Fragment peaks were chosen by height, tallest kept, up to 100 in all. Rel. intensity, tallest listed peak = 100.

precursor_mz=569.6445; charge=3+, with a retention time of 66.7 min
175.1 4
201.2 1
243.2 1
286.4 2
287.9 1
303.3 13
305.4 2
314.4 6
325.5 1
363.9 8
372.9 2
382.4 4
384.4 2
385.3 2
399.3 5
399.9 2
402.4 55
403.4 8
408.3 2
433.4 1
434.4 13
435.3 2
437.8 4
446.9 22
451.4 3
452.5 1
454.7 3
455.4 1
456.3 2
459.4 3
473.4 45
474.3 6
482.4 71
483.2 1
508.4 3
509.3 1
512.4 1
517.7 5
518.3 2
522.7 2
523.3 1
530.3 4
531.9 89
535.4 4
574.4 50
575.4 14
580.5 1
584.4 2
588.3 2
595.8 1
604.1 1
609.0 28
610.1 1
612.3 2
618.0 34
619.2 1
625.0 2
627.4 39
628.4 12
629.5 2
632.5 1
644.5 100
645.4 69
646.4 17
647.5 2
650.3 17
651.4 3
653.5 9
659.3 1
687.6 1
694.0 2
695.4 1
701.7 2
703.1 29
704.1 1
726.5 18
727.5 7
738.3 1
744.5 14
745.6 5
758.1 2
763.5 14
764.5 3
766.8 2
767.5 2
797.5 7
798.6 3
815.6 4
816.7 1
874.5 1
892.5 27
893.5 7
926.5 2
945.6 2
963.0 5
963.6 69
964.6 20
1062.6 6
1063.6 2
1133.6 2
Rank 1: [iTRAQ8plex]-ETDLEAVATAVQR 99%
Molecular formula: C65[13C]7H123N20[15N]O26
Theoretical neutral mass: 1705.9153 Da
Matched intensity: 77%
Bonds covered: 12 of 12
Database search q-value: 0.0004
Source protein: Exocyst complex component 3 (Exoc3, Q62825)
Protein positions: 13-25
Measured neutral mass: 1705.912 Da
Order not shown by the fragments: none
Explained peaks:
mz,ion
175.1,y1+
303.3,y2+
314.4,y6-H2O++
363.9,y7-H2O++
372.9,y7++
385.3,y3-NH3+
399.3,y8-H2O++
402.4,y3+
403.4,y3+ iso1
434.4,b1+
435.3,b1+ iso1
446.9,b5++
473.4,y4+
474.3,y4+ iso1
482.4,b6++
531.9,b7++
535.4,b2+
574.4,y5+
575.4,y5+ iso1
609.0,b9-H2O++
618.0,b9++
644.5,b10-H2O++
650.3,b3+
651.4,b3+ iso1
653.5,b10++
703.1,b11++
726.5,y7-H2O+
744.5,y7+
758.1,b12-H2O++
763.5,b4+
764.5,b4+ iso1
797.5,y8-H2O+
798.6,y8-H2O+ iso1
815.6,y8+
816.7,y8+ iso1
892.5,b5+
893.5,b5+ iso1
963.6,b6+
964.6,b6+ iso1
1062.6,b7+
1063.6,b7+ iso1

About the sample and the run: Biological source: Rattus rattus. Rat INS-1E insulinoma cells were treated with palmitate or thapsigargin over a time course (0, 4, 16, 24 h) in biological duplicate, each set labelled with iTRAQ 8-plex. The study maps the beta-cell proteome response to lipotoxicity and ER stress. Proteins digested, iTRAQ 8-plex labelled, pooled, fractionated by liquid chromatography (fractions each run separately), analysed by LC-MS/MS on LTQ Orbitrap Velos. Sample details: material: INS-1E insulinoma cells; strain: INS-1E. Cleavage enzyme: trypsin. MS/MS on LTQ Orbitrap Velos, fragmentation by CID. Low-resolution MS/MS; allow 0.5 m/z on fragment masses.